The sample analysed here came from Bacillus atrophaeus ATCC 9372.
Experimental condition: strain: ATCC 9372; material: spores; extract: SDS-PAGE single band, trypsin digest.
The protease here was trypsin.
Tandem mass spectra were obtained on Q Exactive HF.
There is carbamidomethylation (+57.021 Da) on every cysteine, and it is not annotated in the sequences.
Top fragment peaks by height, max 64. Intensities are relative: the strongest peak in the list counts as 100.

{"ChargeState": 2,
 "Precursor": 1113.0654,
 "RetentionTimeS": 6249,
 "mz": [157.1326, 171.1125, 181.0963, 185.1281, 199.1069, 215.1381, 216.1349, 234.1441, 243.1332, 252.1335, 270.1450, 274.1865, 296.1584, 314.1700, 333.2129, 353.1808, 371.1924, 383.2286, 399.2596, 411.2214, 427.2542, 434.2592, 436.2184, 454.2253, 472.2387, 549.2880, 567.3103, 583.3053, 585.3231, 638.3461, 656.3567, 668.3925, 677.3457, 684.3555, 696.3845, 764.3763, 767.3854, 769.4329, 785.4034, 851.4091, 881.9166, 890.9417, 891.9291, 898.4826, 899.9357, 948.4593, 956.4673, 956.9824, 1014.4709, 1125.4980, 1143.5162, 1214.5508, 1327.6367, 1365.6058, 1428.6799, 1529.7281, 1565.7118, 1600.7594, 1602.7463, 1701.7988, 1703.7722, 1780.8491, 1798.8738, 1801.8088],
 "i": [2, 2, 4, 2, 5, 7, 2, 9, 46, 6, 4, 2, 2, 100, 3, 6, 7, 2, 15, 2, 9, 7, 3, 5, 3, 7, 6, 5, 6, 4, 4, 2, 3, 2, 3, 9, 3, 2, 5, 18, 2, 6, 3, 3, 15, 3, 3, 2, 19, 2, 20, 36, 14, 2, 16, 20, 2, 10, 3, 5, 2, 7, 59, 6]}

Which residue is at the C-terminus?
That is lysine (K).

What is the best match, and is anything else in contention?
LEALPTATTLAEYSSQDTVSK, 0.99

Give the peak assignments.
157.1326 -> internal AL-28; 171.1125 -> internal PT-28; 181.0963 -> internal PT-18; 185.1281 -> internal AL; 199.1069 -> internal PT; 215.1381 -> a(2); 216.1349 -> y(2)-18; 234.1441 -> y(2); 243.1332 -> b(2); 252.1335 -> internal PTA-18; 270.1450 -> internal PTA; 296.1584 -> b(3)-18; 314.1700 -> b(3); 333.2129 -> y(3); 371.1924 -> internal PTAT; 383.2286 -> internal ALPT; 399.2596 -> a(4); 411.2214 -> internal EALP; 427.2542 -> b(4); 434.2592 -> y(4); 472.2387 -> internal PTATT; 549.2880 -> y(5); 585.3231 -> internal PTATTL; 668.3925 -> a(7); 677.3457 -> y(6); 696.3845 -> b(7); 764.3763 -> y(7); 851.4091 -> y(8); 898.4826 -> b(9); 899.9357 -> y(17)^2; 1014.4709 -> y(9); 1125.4980 -> y(10)-18; 1143.5162 -> y(10); 1214.5508 -> y(11); 1327.6367 -> y(12); 1428.6799 -> y(13); 1529.7281 -> y(14); 1600.7594 -> y(15); 1701.7988 -> y(16); 1780.8491 -> y(17)-18; 1798.8738 -> y(17)